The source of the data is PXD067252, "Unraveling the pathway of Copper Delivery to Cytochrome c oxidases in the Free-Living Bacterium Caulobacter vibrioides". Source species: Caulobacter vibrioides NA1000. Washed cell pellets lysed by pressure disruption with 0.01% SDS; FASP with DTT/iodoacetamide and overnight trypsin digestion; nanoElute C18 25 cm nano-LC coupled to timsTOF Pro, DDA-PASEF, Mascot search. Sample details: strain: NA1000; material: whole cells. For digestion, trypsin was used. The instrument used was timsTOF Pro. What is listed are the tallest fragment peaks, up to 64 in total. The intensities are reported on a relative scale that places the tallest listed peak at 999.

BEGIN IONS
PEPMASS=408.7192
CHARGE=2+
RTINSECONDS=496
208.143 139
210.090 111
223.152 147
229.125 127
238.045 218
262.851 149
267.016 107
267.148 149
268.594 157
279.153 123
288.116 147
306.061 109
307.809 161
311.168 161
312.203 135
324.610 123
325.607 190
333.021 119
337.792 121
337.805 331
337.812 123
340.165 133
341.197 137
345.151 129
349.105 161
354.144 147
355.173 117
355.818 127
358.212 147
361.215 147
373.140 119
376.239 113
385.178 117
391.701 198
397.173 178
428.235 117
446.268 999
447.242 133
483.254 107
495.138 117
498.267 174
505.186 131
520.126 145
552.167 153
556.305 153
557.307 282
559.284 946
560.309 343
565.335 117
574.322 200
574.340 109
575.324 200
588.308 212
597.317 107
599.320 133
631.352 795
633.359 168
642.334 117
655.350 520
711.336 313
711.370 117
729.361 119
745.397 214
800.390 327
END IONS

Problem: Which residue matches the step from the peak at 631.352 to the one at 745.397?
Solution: A difference of 114.045 is observed; it matches asparagine (N), residue mass 114.043.

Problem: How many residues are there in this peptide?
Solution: Peptide length = 8 residues.

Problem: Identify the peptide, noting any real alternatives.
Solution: ANGQAVTR 0.99

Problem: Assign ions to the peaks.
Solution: 279.15 [y5-NH3++], 354.14 [b4-NH3], 358.21 [y3-NH3], 446.27 [y4], 557.31 [y5-NH3], 574.32 [y5], 631.35 [y6], 745.40 [y7]